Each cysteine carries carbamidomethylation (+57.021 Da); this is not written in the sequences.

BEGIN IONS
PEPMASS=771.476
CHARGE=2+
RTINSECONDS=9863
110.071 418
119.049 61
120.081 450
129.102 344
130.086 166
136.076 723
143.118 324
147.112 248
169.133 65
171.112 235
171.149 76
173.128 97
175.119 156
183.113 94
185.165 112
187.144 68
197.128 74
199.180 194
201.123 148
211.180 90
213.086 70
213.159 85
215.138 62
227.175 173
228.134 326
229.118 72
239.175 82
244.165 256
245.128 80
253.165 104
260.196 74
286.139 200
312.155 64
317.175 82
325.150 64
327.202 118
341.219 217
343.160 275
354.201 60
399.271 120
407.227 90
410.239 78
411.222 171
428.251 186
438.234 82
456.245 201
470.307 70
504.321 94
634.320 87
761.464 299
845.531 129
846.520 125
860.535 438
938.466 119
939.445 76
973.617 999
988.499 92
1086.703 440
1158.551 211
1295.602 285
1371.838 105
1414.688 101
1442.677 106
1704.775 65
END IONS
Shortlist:
1. GLGDLILVTRPFLK (confident, 99%)
PTMs: none; Chemical formula: C73H124N18O18; Intensity explained: 59%; Protein match: 26S proteasome subunit S9, putative (A0A3Q0KGQ2); Position in protein: 58-71; Taxon: Schistosoma mansoni; Precursor neutral mass: 1540.937 Da
Annotation: immonium F at 120.081 | y1-H2O at 129.102 | y1-NH3 at 130.086 | a2 at 143.118 | y1 at 147.112 | b2 at 171.112 | internal VT-CO at 173.128 | internal VT-H2O at 183.113 | internal LV-CO at 185.165 | internal LI-CO at 199.180 | internal VT at 201.123 | internal LV at 213.159 | internal LI at 227.175 | b3 at 228.134 | internal DL at 229.118 | internal PF at 245.128 | y2 at 260.196 | internal LGD at 286.139 | b4-H2O at 325.150 | b4 at 343.160 | a5 at 428.251 | b5-H2O at 438.234 | b5 at 456.245 | internal LVTR at 470.307 | y4 at 504.321 | y6 at 761.464 | y7 at 860.535 | y8 at 973.617 | y9 at 1086.703 | y12 at 1371.838

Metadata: Sample from Schistosoma mansoni. Enzymatic digestion was performed using trypsin.